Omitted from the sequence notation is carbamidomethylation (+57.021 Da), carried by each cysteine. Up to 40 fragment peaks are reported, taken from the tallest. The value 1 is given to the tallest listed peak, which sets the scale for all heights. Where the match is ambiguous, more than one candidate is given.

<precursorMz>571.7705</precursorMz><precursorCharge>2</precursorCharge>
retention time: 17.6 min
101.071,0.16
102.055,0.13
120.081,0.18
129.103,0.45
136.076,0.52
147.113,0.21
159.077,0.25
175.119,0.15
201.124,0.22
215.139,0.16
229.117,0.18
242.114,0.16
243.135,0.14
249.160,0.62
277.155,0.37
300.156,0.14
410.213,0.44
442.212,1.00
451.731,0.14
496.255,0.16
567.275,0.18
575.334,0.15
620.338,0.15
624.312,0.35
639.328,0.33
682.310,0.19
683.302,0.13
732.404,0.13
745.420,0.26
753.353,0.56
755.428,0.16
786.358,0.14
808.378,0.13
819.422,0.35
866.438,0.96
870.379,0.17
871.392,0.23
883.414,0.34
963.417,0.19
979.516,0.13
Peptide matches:
* ASTPM[Oxidation]FLM[Oxidation]GR 99%
PTMs: oxidation on M5 and oxidation on M8
Molecular formula: C48H79N13O15S2
Monoisotopic mass: 1141.5260 Da
Share of listed intensity explained: 32%
Backbone bonds with an ion: 5 of 9
Neutral mass: 1141.526 Da
Explained peaks: imm(F) = 120.081 | b2 = 159.077 | y1 = 175.119 | b3-H2O = 242.114 | y7-CH4SO++ = 410.213 | y7++ = 442.212 | y5-CH4SO = 575.334 | y5 = 639.328 | y6 = 786.358 | y7-CH4SO = 819.422 | y7 = 883.414
Further peaks fit a co-eluting peptide: YLIEQGYTR, 2+, precursor 571.80. Ions: b2 = 277.155 | y4 = 496.255 | y5 = 624.312 | y6 = 753.353 | y7 = 866.438 | y8 = 979.516

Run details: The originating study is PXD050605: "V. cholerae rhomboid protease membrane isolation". This sample is of Vibrio cholerae O1 biovar El Tor str. N16961 origin. Cells lysed by French Press, membranes pelleted by ultracentrifugation, SDS-PAGE gel cut into 10 bands, in-gel trypsin digestion, nanoLC-MS/MS on Orbitrap Fusion Lumos, data-dependent acquisition. Conditions of this sample: strain: N16961; material: membrane fraction; fraction: gel band 10. Digestion: trypsin. Instrument used: Orbitrap Fusion Lumos.